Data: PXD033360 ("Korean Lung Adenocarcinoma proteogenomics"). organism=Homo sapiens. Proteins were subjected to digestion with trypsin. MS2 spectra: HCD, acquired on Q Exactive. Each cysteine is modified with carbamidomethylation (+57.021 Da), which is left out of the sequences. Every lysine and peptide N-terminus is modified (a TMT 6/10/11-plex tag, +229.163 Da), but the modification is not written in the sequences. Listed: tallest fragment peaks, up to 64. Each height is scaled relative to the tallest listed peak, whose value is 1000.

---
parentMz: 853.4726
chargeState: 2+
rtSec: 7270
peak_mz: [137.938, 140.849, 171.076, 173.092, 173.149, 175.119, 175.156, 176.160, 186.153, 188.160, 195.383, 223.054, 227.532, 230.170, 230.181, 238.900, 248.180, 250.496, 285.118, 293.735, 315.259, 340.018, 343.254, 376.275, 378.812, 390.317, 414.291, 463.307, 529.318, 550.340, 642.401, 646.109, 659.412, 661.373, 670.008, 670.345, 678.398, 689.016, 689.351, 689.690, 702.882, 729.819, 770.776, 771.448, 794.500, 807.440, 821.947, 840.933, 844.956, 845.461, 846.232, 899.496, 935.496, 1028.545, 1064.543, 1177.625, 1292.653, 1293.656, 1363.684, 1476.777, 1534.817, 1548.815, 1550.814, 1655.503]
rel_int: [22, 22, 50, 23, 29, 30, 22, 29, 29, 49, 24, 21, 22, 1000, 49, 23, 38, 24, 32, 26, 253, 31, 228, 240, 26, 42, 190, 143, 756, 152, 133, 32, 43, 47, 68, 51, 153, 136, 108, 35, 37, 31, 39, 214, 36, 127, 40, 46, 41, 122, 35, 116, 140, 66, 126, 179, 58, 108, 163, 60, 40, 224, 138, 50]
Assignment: LADLEQEQSSK
Confidence: high
Modified residues: only the fixed ones | Calculated monoisotopic mass: 1704.9300 Da | Intensity explained: 68% | Cleavages seen: 10 of 10 | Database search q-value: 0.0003 | Organism: Homo sapiens | Precursor neutral mass: 1704.931 Da
Fragment annotation: 230.17 intact tag, 315.26 a1, 343.25 b1, 376.28 y1, 414.29 b2, 463.31 y2, 529.32 b3, 550.34 y3, 642.40 b4, 661.37 y4-NH3, 678.40 y4, 771.45 b5, 807.44 y5, 844.96 parent-NH3(2+), 899.50 b6, 935.50 y6, 1028.55 b7, 1064.54 y7, 1177.63 y8, 1292.65 y9, 1363.68 y10